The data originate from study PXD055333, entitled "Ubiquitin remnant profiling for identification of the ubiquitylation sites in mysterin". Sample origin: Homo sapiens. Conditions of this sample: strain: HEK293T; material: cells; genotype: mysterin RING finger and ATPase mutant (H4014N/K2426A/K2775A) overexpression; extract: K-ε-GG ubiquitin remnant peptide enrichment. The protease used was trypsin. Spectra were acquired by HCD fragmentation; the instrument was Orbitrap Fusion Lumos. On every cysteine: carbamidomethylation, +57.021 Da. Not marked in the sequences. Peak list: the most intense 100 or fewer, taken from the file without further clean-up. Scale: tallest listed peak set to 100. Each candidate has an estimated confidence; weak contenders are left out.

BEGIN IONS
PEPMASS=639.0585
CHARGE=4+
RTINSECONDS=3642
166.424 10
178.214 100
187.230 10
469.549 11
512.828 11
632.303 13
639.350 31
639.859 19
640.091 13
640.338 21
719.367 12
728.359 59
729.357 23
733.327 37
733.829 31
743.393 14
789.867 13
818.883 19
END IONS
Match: AGEIK[+114.0429]GFTGIDSDYEKPETPER
Assignment confidence: 60%
Precursor neutral mass: 2552.205 Da
Marked peaks:
728.359: y6+
733.327: y12++
733.829: y12++ isotope
729.357: y6+ isotope
632.303: y10++
789.867: y13++